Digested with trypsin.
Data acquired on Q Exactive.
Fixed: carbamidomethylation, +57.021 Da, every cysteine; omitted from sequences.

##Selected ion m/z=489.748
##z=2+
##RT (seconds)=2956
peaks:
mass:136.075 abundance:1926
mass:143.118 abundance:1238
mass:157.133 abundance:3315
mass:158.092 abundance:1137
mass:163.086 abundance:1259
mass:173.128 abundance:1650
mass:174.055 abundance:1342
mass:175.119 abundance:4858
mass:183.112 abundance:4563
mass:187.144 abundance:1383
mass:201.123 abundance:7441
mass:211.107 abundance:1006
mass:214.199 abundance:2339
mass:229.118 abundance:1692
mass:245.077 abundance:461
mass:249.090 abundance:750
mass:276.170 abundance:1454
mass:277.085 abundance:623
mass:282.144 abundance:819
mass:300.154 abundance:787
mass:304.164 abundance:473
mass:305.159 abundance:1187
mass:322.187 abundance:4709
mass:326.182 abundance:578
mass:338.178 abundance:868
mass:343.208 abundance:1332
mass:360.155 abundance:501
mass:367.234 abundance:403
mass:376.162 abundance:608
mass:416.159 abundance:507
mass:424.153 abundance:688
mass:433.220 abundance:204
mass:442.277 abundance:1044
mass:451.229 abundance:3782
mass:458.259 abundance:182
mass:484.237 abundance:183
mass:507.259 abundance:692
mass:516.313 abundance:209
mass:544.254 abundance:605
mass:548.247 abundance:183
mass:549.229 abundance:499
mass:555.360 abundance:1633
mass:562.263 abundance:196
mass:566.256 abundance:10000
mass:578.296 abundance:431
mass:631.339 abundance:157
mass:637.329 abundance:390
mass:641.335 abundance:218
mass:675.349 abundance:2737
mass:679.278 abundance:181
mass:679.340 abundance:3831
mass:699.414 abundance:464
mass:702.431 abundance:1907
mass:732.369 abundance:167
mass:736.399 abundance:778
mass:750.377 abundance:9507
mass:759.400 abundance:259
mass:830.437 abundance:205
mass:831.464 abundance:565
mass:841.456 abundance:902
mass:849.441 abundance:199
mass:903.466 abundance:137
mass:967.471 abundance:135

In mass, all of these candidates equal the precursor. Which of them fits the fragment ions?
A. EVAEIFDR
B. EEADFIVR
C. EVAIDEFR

C (EVAIDEFR). Ion types: b and y; matched: 6 for A, 2 for B and 9 for C.

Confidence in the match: 99%
Ion assignments: {"175.119": "y1", "322.187": "y2", "451.229": "y3", "566.256": "y4", "679.340": "y5", "750.377": "y6", "849.441": "y7", "229.118": "b2", "300.154": "b3", "158.092": "y1-17", "305.159": "y2-17", "433.220": "y3-18", "548.247": "y4-18", "549.229": "y4-17", "732.369": "y6-18", "211.107": "b2-18", "282.144": "b3-18", "201.123": "a2", "245.077": "DE internal"}